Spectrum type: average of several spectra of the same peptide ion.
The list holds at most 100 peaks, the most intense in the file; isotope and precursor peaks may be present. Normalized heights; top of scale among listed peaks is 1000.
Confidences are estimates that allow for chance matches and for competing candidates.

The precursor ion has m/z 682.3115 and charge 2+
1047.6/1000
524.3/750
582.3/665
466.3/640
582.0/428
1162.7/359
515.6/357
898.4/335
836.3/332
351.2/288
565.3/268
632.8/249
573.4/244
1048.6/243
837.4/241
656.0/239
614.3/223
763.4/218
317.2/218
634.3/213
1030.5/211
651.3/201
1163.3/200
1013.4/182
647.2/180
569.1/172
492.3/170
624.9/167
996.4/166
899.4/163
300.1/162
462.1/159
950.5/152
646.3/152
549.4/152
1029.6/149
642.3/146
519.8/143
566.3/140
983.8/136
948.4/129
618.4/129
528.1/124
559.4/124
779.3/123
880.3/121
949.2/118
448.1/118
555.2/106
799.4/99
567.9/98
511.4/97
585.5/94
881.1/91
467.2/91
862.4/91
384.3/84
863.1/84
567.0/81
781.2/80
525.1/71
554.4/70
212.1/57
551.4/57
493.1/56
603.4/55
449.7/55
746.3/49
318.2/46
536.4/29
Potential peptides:
  SNDPNGTLVDGM[Oxidation]K [99%]
PTMs: oxidation on M12 | Molecular formula: C54H90N16O23S | Theoretical neutral mass: 1362.6085 Da | Share of listed intensity explained: 47% | Protein match: Nuclear envelope protein ndc1 (cut11, O13961) | Protein positions: 296-308 | Protein's organism: Schizosaccharomyces pombe
Annotated peaks: 300.1 is b3-17, 317.2 is b3, 351.2 is y3, 466.3 is y4, 467.2 is y4 13C, 524.3 is y10^2, 528.1 is b5, 565.3 is y5, 582.0 is y11^2, 779.3 is y7, 799.4 is b8, 836.3 is y8, 898.4 is b9, 899.4 is b9 13C, 950.5 is y9, 996.4 is b10-17, 1013.4 is b10, 1030.5 is y10-17, 1047.6 is y10, 1048.6 is y10 13C, 1162.7 is y11

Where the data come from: The sample comes from Schizosaccharomyces pombe. The method of fragmentation was CID. Fragments were measured at unit resolution, so match them within 0.5 m/z.